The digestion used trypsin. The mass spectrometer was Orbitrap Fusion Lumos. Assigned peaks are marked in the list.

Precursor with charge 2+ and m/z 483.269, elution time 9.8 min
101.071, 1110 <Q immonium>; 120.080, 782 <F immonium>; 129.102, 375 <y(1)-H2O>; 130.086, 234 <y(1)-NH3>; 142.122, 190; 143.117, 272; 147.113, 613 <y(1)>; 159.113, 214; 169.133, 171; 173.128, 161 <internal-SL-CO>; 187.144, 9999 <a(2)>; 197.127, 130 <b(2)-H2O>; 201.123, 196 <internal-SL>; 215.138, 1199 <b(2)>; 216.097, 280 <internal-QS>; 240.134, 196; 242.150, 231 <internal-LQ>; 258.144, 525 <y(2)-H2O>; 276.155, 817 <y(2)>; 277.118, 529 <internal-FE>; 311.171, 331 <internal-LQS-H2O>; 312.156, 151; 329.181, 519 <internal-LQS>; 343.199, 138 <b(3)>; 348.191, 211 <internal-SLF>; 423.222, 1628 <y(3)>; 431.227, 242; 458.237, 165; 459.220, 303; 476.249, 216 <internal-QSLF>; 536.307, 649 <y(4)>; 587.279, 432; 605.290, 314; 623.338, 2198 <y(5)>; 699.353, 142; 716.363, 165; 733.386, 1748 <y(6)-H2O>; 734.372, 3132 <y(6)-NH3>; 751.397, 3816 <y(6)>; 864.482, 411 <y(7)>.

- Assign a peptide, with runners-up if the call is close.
  TLQSLFEK
Probability: 0.99
Runners-up: none found

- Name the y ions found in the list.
  y1, y2, y3, y4, y5, y6 and y7.

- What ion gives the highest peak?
  The peak at m/z 187.144 belongs to a(2), i.e. the first 2 residues (TL), charge 1+, minus CO.